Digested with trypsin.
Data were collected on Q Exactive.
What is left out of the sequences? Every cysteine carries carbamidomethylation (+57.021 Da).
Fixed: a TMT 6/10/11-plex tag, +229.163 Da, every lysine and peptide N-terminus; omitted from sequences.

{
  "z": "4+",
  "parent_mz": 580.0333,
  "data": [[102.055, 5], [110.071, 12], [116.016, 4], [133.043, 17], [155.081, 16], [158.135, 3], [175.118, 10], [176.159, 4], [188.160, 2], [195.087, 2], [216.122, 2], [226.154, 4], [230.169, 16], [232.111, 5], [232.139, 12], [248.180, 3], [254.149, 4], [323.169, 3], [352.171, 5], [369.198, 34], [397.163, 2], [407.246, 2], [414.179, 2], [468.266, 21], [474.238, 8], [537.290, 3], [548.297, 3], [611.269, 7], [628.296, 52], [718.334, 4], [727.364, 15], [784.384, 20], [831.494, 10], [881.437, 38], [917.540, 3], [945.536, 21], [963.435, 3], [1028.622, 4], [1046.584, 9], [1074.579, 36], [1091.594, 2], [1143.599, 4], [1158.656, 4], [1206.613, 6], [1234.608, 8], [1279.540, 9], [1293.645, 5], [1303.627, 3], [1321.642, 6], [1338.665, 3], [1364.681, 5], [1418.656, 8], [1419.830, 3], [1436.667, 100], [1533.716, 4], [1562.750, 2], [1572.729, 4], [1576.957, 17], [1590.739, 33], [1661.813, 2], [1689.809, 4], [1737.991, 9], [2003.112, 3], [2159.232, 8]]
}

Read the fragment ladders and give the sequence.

The precursor ion at m/z 580.0333 carries charge 4+, so its neutral mass is 2316.104 Da.

y-ion series, C-terminus onward, starting at 19.018 (water plus a proton):
y1 175.118: +156.100 = R
y2 232.139: +57.021 = G
y3 369.198: +137.059 = H
y4 468.266: +99.068 = V
y5 628.296: +160.030 = C(+57.02)
y6 727.364: +99.068 = V
y7 784.384: +57.020 = G
y8 881.437: +97.053 = P
From the final y ion to the full peptide (MH+): 1435.67 = a stretch that the mass alone does not identify

b series, read from the N-terminus, starting from a proton (1.007):
b2 474.238: +473.231 = possibly D + E, after taking off the terminal +229.16
b3 831.494: +357.256 = K(+229.16)
b4 945.536: +114.042 = N
b5 1074.579: +129.043 = E
b6 1234.608: +160.029 = C(+57.02)
b7 1321.642: +87.034 = S
b8 1436.667: +115.025 = D
b9 1533.716: +97.049 = P
b10 1590.739: +57.023 = G
b11 1689.809: +99.070 = V

The steps fix <gap 473.231>KNECSDPGVCVHGR, where a mass stands for residues that they leave open.

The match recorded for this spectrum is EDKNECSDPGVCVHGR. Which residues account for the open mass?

The gap of 473.231 is [TMT6plex]-ED, calculated 473.232.
Whole peptide: calculated 2316.099 Da, measured 2316.104.

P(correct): 99%
What each peak is:
175.118 y1
232.139 y2
369.198 y3
468.266 y4
628.296 y5
727.364 y6
784.384 y7
881.437 y8
474.238 b2
831.494 b3
945.536 b4
1074.579 b5
1234.608 b6
1321.642 b7
1436.667 b8
1533.716 b9
1590.739 b10
1689.809 b11
352.171 y3-NH3
611.269 y5-NH3
407.246 b3-H2O++
1303.627 b7-H2O
1418.656 b8-H2O
1572.729 b10-H2O
917.540 a4
1046.584 a5
1206.613 a6
1293.645 a7
1562.750 a10
1661.813 a11
155.081 PG internal
195.087 HG internal
254.149 PGV internal
397.163 CVH internal
414.179 PGVC internal
102.055 E immonium
110.071 H immonium
133.043 C(cam) immonium
230.169 cleaved tag